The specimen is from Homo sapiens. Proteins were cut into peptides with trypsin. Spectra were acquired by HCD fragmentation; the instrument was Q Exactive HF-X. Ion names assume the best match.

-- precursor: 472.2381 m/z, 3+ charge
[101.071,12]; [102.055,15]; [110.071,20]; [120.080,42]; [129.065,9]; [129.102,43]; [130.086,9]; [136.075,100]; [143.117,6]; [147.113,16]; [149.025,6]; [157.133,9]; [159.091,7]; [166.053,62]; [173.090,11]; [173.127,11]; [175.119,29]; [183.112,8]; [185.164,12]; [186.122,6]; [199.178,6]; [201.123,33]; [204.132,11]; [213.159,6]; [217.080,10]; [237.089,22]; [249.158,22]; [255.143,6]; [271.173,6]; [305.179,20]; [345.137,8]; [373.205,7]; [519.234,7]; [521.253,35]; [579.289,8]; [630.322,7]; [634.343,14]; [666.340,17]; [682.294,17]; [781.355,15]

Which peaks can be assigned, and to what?
147.113  y1
204.132  y2
305.179  y3
521.253  y5
634.343  y6
579.289  b5
682.294  b6
781.355  b7
129.102  y1-H2O
130.086  y1-NH3
186.122  y2-H2O
201.123  a2
102.055  Imm-E
110.071  Imm-H

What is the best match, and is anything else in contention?
DLNHVCVISETGK
Confidence: 99%

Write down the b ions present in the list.
b5, b6 and b7.

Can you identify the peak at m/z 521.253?
That's y5 at m/z 521.253, in other words the last 5 residues (SETGK), charge 1+.

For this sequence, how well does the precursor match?
The calculated m/z is 472.2380, so the error is +0.2 ppm.